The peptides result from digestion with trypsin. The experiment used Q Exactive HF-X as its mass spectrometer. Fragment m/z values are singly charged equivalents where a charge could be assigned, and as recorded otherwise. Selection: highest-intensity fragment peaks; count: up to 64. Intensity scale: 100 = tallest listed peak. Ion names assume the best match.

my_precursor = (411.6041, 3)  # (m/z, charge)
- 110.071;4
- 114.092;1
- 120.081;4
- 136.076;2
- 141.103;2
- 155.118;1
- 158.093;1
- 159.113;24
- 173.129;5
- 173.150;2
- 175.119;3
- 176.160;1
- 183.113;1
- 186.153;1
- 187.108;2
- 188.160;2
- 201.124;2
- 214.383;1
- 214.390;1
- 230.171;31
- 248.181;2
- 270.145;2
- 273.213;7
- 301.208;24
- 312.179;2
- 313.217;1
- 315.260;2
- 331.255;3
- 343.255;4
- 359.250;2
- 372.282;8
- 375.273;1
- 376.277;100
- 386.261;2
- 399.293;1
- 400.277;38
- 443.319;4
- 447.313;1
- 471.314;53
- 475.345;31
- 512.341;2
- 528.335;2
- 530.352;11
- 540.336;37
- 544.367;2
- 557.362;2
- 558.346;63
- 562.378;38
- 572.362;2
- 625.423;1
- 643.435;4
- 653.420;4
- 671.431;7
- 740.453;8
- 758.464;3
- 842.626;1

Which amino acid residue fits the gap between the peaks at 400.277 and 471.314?
The gap equals 71.037 and corresponds to alanine (A), which has a residue mass of 71.037.

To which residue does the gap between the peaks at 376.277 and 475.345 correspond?
Peak-to-peak difference 99.068; matches valine (V), residue mass 99.068.

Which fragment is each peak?
159.11 (int SV-CO), 173.13 (int SL-CO), 183.11 (int SL-H2O), 187.11 (int SV), 201.12 (int SL), 230.17 (cleaved tag), 273.21 (a1+), 301.21 (b1+), 359.25 (y1-NH3+), 372.28 (a2+), 376.28 (y1+), 400.28 (b2+), 443.32 (a3+), 471.31 (b3+), 475.35 (y2+), 530.35 (a4+), 540.34 (b4-H2O+), 544.37 (y3-H2O+), 558.35 (b4+), 562.38 (y3+), 643.44 (a5+), 653.42 (b5-H2O+), 671.43 (b5+), 740.45 (b6-H2O+), 758.46 (b6+)

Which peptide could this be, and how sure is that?
#1 (tmt)-AVASLSVK(tmt): 99%